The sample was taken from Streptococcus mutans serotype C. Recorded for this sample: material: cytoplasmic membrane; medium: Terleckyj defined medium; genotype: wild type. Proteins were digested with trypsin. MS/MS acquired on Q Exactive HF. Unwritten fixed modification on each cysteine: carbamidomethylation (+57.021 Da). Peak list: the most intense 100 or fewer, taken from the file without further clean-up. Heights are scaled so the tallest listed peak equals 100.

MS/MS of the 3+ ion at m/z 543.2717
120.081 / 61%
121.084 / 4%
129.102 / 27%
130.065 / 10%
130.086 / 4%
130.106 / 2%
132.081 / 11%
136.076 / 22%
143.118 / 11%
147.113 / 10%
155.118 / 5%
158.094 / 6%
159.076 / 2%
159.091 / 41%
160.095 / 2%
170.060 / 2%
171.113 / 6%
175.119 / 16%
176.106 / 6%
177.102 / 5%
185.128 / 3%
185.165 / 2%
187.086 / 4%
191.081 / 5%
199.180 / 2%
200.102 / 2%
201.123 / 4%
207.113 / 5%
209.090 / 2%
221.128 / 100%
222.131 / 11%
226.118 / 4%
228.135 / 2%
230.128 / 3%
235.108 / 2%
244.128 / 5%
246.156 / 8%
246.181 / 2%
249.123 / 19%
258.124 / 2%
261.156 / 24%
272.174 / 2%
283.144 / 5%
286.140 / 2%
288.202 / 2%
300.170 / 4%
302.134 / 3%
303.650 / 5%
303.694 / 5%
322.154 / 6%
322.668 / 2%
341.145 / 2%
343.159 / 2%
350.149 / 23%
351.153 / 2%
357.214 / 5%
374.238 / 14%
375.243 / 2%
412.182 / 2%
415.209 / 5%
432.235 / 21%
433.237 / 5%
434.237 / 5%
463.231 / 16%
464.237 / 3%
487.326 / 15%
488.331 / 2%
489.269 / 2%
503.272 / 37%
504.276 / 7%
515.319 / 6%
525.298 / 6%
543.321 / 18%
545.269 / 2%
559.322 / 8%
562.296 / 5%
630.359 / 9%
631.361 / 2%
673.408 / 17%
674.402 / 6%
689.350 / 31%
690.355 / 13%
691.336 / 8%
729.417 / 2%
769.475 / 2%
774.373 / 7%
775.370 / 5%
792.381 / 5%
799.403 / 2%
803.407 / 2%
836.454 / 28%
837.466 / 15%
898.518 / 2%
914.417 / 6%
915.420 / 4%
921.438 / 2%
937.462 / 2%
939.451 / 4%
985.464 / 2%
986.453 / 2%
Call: KSFAQETFWAWAR (99%)
PTMs: none
Monoisotopic mass: 1626.7943 Da
Error: -0.6 ppm
Backbone bonds with an ion: 8 of 12
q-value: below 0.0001
From protein: Aminopeptidase (pepN, Q8DU26)
Position in protein: 754-766
Taxon: Streptococcus mutans
Measured neutral mass: 1626.793 Da
Annotated peaks: 120.081 F immonium, 121.084 F immonium 13C, 158.094 y(1)-NH3, 159.091 W immonium, 160.095 W immonium 13C, 175.119 y(1), 246.156 y(2), 415.209 y(3)-NH3, 432.235 y(3), 433.237 y(3) 13C, 503.272 y(4), 504.276 y(4) 13C, 545.269 b(5)-NH3, 562.296 b(5), 689.350 y(5), 690.355 y(5) 13C, 691.336 b(6), 774.373 b(7)-H2O, 775.370 b(7)-H2O 13C, 792.381 b(7), 921.438 b(8)-H2O, 937.462 y(7), 939.451 b(8)